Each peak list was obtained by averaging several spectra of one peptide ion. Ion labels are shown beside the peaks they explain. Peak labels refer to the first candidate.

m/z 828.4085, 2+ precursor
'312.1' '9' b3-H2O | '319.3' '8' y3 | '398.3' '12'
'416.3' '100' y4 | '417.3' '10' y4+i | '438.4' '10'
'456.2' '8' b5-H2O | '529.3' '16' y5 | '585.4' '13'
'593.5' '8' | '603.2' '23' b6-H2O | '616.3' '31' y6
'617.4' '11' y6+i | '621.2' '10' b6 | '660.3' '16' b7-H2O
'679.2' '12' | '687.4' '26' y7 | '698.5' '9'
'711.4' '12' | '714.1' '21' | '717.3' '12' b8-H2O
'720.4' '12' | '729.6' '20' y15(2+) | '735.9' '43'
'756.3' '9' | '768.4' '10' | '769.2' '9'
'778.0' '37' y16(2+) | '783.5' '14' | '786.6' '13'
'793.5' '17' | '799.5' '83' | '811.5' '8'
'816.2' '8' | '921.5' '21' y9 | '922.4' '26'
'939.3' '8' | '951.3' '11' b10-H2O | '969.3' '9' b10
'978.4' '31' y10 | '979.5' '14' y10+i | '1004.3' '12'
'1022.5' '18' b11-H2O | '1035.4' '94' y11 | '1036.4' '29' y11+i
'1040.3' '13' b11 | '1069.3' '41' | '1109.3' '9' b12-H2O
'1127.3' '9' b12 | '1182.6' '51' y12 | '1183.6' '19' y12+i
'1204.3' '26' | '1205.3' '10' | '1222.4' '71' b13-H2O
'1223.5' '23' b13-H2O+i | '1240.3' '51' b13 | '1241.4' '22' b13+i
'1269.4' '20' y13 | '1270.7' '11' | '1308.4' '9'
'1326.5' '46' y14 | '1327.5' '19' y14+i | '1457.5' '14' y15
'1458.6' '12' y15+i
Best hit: TPMGSFGGSFASLPATK [high]
Chemical formula: C74H114N18O23S; Calculated monoisotopic mass: 1654.8025 Da; Matched intensity: 67%; Backbone bonds with an ion: 13 of 16; Protein: Acetyl-CoA acetyltransferase (erg10, Q9UQW6); Taxon: Schizosaccharomyces pombe; Residues the ladder does not order: S9-F10, A15-K17

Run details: The specimen is from Schizosaccharomyces pombe. Fragmentation by CID. Expect fragment mass errors of up to 0.5 m/z.